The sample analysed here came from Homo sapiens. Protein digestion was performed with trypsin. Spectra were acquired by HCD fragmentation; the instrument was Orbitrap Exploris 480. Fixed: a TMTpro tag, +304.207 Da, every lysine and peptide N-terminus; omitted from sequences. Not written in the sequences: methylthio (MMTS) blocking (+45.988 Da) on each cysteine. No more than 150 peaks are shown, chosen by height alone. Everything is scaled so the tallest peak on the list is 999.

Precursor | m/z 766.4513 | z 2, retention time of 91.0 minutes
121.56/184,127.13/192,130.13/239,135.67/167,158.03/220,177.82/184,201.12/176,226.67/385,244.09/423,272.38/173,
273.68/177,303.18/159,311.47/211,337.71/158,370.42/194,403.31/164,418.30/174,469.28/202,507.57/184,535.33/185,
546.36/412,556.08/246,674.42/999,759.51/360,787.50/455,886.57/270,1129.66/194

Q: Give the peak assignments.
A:
  127.13 reporter
  130.13 reporter
  201.12 y2-18
  244.09 int QD
  418.30 b1
  469.28 int QQLV
  546.36 b2
  674.42 b3
  759.51 a4
  787.50 b4
  886.57 b5
  1129.66 b7

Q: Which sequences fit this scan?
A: IQQLVQDIASL
Confidence: firm, 99%

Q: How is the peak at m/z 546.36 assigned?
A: m/z 546.36 represents b2, namely the first 2 residues (IQ), charge 1+.

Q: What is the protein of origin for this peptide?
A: Large ribosomal subunit protein bL12m (MRPL12, P52815), residues 64 to 74.

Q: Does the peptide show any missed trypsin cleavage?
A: No missed sites.